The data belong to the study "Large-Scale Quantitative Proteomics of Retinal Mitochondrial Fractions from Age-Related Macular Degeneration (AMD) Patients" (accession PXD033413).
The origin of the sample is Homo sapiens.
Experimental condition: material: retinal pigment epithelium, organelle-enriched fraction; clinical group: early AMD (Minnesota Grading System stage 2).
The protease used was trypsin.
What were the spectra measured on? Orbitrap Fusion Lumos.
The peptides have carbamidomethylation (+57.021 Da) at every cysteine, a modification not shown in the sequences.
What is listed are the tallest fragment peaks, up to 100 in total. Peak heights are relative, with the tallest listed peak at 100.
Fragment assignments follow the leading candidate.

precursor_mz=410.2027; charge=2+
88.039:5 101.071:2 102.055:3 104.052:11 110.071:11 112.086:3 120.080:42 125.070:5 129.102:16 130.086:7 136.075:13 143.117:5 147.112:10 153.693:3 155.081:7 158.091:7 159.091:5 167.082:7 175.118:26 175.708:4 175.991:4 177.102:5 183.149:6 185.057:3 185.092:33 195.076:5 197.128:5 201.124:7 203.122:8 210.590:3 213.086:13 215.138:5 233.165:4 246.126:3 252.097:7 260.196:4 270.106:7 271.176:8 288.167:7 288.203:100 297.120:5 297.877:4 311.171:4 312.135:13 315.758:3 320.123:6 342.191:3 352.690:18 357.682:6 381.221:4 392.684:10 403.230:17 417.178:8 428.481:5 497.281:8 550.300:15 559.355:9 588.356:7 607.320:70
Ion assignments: 88.039 -> a1, 112.086 -> immonium R-NH3, 120.080 -> immonium F, 155.081 -> int. PG, 158.091 -> y1-NH3, 175.118 -> y1, 185.092 -> a2, 195.076 -> b2-H2O, 213.086 -> b2, 252.097 -> b3-H2O, 270.106 -> b3, 271.176 -> y2-NH3, 288.203 -> y2, 320.123 -> int. GFD, 352.690 -> y6²⁺, 403.230 -> y3, 417.178 -> b4, 550.300 -> y4, 607.320 -> y5
Assignment: DPGFDLR (99%)
Chemical formula: C36H54N10O12
Monoisotopic mass: 818.3923 Da
Precursor mass error: -1.7 ppm
Intensity explained: 61%
Bonds covered: 6 of 6
From protein: Ester hydrolase C11orf54 (C11orf54, Q9H0W9)
Residues: 257-263
Protein's organism: Homo sapiens
Order not shown by the fragments: none